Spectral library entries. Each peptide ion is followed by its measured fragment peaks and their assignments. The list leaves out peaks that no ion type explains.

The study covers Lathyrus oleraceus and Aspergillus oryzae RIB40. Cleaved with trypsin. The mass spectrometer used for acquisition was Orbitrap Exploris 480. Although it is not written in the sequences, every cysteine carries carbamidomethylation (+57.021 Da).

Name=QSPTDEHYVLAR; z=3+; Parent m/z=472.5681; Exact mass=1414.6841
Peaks
136.076, 100 <immonium Y>
175.119, 37 <y1>
188.103, 23 <a2>
198.088, 26 <b2-H2O>
199.072, 21 <b2-NH3>
216.097, 20 <b2>
246.157, 14 <y2>
359.241, 30 <y3>
379.719, 34 <y6++>
389.160, 18 <b7-H2O++>
400.872, 62 <y10+++>
435.233, 20 <y7-H2O++>
444.242, 18 <y7++>
458.309, 62 <y4>
466.565, 38 <precursor-H2O+++>
501.750, 21 <y8++>
511.217, 19 <b5-H2O>
552.280, 60 <y9++>
580.238, 14 <int(PTDEH)>
600.805, 68 <y10++>
621.374, 87 <y5>
640.258, 15 <b6-H2O>
887.470, 14 <y7>
Confidence: confident

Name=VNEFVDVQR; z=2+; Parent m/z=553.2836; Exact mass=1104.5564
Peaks
120.081, 16 <immonium F>
175.119, 17 <y1>
186.124, 13 <a2>
187.108, 2 <int(VD-CO)>
197.092, 24 <b2-NH3>
214.119, 61 <b2>
215.101, 2 <int(VD)>
216.098, 9 <int(NE-CO)>
219.149, 2 <int(FV-CO)>
226.081, 7 <int(NE-H2O)>
244.093, 25 <int(NE)>
247.144, 2 <int(FV)>
249.123, 4 <int(EF-CO)>
277.118, 2 <int(EF)>
286.152, 6 <y2-NH3>
303.177, 11 <y2>
315.168, 3 <a3>
325.152, 2 <b3-H2O>
326.134, 15 <b3-NH3>
343.161, 29 <b3>
362.169, 2 <int(FVD)>
385.219, 2 <y3-NH3>
391.161, 12 <int(NEF)>
402.246, 40 <y3>
462.235, 3 <a4>
473.203, 10 <b4-NH3>
490.232, 6 <b4>
495.241, 2 <y8-NH3++>
500.246, 4 <y4-NH3>
517.273, 75 <y4>
599.320, 2 <y5-NH3>
616.342, 100 <y5>
746.389, 2 <y6-NH3>
763.411, 94 <y6>
874.441, 10 <y7-H2O>
892.453, 93 <y7>
989.470, 8 <y8-NH3>
1006.497, 38 <y8>
Confidence: confident

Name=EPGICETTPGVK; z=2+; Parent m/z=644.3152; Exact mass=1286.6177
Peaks
129.102, 14 <y1-H2O>
133.044, 21 <immonium C(cam)>
147.114, 19 <y1>
155.082, 11 <int(PG)>
199.109, 9 <a2>
209.092, 16 <b2-H2O>
290.081, 13 <int(CE)>
303.204, 8 <y3>
379.198, 13 <b4-H2O>
400.255, 72 <y4>
446.221, 13 <y8++>
501.309, 12 <y5>
539.230, 8 <b5-H2O>
579.795, 19 <y11++>
602.355, 24 <y6>
731.402, 35 <y7>
891.419, 100 <y8>
1061.524, 20 <y10>
Confidence: confident

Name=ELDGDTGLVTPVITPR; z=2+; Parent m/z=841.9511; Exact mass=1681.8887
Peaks
215.140, 27 <a2>
225.125, 12 <b2-H2O>
243.134, 11 <b2>
272.169, 12 <y2>
288.083, 10 <int(DGD)>
340.152, 15 <b3-H2O>
373.224, 20 <y3>
682.425, 71 <y6>
783.479, 100 <y7>
801.364, 16 <b8>
882.550, 74 <y8>
995.624, 24 <y9>
1052.649, 61 <y10>
1153.705, 41 <y11>
1325.726, 18 <y13>
1440.790, 18 <y14>
Confidence: confident